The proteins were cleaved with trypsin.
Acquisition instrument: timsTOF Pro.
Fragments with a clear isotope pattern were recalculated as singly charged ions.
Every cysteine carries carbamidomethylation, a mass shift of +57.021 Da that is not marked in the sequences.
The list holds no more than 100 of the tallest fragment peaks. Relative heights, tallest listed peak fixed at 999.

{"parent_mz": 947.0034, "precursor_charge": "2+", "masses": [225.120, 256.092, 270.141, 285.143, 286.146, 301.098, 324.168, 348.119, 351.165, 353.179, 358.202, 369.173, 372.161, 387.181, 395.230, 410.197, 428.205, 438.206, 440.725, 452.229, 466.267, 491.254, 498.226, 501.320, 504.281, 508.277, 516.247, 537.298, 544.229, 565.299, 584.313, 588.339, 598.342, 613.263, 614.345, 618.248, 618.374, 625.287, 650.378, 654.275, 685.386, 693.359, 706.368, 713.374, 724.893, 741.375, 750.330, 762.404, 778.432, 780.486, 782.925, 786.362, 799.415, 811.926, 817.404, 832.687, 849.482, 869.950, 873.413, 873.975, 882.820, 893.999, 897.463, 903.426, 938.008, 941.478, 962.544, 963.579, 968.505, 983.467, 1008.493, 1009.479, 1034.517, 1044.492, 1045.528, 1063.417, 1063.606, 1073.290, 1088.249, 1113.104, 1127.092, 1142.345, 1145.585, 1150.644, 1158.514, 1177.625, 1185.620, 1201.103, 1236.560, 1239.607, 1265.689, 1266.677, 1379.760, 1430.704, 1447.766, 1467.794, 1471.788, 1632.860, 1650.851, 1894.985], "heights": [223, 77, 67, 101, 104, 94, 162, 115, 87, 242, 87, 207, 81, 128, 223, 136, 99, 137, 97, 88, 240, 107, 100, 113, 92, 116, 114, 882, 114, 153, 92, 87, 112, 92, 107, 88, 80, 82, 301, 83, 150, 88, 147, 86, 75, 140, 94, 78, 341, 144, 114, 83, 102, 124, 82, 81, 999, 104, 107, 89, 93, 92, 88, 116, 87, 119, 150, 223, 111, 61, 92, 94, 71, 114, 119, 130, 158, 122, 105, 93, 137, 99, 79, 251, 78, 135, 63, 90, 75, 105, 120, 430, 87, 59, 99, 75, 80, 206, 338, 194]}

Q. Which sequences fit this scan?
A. ELQGSLDSTLAQLAAFTK
Confidence in the match: almost certain, 99%

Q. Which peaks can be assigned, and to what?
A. y3 395.230; y4 466.267; y5 537.298; y6 650.378; y7 778.432; y8 849.482; y9 962.544; y10 1063.606; y11 1150.644; y12 1265.689; y16 1650.851; b4 428.205; y14-H2O 1447.766; y14-NH3 2+ 724.893; y16-H2O 1632.860; y17-NH3 2+ 873.975; b2-H2O 225.120; b3-H2O 353.179; b4-H2O 410.197; b5-NH3 498.226; parent-H2O 2+ 938.008